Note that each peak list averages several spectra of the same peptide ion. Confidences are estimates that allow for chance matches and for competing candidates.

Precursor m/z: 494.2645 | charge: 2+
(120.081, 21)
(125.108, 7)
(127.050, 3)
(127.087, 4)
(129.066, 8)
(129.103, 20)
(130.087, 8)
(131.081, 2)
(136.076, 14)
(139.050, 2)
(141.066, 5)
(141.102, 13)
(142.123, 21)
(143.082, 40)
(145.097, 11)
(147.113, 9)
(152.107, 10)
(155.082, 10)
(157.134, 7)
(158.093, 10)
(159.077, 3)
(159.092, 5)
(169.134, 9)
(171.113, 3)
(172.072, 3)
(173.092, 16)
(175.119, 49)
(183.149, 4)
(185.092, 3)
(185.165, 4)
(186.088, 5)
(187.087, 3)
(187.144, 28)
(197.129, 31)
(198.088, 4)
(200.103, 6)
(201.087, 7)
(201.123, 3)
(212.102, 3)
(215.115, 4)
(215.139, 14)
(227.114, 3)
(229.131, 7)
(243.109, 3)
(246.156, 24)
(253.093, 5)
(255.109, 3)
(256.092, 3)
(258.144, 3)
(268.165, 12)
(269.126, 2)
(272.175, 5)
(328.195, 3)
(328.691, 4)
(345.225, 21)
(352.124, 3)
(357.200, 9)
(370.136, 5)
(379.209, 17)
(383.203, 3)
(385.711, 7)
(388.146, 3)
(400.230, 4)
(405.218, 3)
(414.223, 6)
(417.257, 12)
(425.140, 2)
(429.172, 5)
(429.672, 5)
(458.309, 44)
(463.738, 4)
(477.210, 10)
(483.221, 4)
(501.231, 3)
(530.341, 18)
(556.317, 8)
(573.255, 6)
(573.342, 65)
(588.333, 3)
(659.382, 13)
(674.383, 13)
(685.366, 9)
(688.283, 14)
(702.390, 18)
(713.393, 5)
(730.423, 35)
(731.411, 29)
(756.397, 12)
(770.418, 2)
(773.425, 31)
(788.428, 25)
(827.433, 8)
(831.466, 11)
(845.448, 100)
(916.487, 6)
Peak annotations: 175.119 y1 +R, 246.156 y2 +A, 345.225 y3 +V, 458.309 y4 +L, 573.342 y5 +D, 674.383 y6 +T, 731.411 y7 +G, 788.428 y8 +G, 845.448 y9 +G, 916.487 y10 +A, 143.082 b2 +AA, 200.103 b3 +G, 158.093 y1-17, 229.131 y2-17, 328.195 y3-17, 328.691 y6-18^2, 713.393 y7-18, 357.200 y7-18^2, 770.418 y8-18, 385.711 y8-18^2, 827.433 y9-18, 414.223 y9-18^2, 129.066 internal AG, 131.081 internal GT-28, 141.066 internal GT-18, 159.077 internal GT, 171.113 internal VA, 172.072 internal GGG, 186.088 internal AGG, 243.109 internal AGGG
First choice: AAGGGTDLVAR (almost certain, 99%)
Formula: C40H70N14O15
Monoisotopic mass: 986.5145 Da
Share of listed intensity explained: 46%

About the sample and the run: Species sampled: Escherichia coli. Fragmentation method: HCD.